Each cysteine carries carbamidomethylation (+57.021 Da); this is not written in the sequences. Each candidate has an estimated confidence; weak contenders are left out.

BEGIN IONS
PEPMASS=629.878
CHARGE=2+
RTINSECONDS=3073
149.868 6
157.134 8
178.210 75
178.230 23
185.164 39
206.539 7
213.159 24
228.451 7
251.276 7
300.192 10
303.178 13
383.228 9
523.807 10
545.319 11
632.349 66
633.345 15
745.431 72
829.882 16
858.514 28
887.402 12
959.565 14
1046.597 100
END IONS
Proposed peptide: LVSTLISK(gg)AGR 0.99
Modified residues: a diglycine remnant of ubiquitin on K8
Calculated mass: 1257.7405 Da
Bonds covered: 7 of 10
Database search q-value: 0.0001
Residues whose order the peaks leave open: L1-V2, A9-R11
Fragment annotation: 303.178 y3; 545.319 y4; 632.349 y5; 745.431 y6; 858.514 y7; 959.565 y8; 1046.597 y9; 523.807 y9 2+; 213.159 b2; 300.192 b3; 383.228 b4-H2O; 185.164 a2

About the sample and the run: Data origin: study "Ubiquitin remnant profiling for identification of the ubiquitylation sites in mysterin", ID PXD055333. The specimen is from Homo sapiens. Conditions of this sample: strain: HEK293T; material: cells; genotype: mysterin RING finger and RZ finger mutant (H4014N/H4509A) overexpression; extract: K-ε-GG ubiquitin remnant peptide enrichment. For digestion, trypsin was used. Spectra were recorded on Orbitrap Fusion Lumos using HCD fragmentation.